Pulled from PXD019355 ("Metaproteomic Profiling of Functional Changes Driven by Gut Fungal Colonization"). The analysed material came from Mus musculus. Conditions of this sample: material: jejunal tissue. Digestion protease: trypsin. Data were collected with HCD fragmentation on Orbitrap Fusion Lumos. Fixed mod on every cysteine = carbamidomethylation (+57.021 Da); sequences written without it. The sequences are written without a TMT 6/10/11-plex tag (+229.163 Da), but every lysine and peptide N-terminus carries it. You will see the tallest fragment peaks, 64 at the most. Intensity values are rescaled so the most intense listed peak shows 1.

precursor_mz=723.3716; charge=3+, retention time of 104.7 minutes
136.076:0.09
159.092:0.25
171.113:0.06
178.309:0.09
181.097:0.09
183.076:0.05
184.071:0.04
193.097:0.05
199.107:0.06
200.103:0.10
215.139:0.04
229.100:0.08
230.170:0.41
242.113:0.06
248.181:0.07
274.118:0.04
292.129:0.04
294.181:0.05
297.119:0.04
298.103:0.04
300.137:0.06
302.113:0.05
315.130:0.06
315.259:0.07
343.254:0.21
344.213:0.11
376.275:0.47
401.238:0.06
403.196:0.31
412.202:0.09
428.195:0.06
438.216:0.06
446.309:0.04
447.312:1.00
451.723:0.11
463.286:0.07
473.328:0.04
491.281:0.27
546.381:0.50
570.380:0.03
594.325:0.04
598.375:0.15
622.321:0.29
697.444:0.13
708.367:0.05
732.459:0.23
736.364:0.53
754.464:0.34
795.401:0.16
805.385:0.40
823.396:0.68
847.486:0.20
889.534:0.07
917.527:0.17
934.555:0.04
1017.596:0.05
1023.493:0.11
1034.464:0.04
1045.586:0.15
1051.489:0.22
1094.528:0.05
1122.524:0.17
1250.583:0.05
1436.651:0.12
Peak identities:
  376.275 y1
  447.312 y2
  546.381 y3
  732.459 y4
  847.486 y5
  344.213 b1
  491.281 b2
  622.321 b3
  736.364 b4
  823.396 b5
  1051.489 b7
  1122.524 b8
  1250.583 b9
  1436.651 b11
  708.367 y11-NH3^2+
  805.385 b5-H2O
  1034.464 b7-NH3
  463.286 a2
  594.325 a3
  795.401 a5
  1023.493 a7
  1094.528 a8
  171.113 VA internal
  200.103 AQ internal
  229.100 PM internal
  274.118 DW-CO internal
  300.137 PMA internal
  302.113 DW internal
  315.130 QAD internal
  428.195 PMAQ internal
  159.092 W immonium
  230.170 whole tag
Best match: NFMNSPMAQADWVAK
Est. probability: 0.99
Alternative assignments: none found
Formula: C91[13C]8H152N22[15N]2O26S2; Calculated monoisotopic mass: 2167.0960 Da; Precursor mass error: -1.4 ppm; Matched intensity: 70%; Backbone bonds with an ion: 13 of 14; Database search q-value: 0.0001; From protein: Myosin-11 (Myh11, O08638); Location: 19-33; Protein's organism: Mus musculus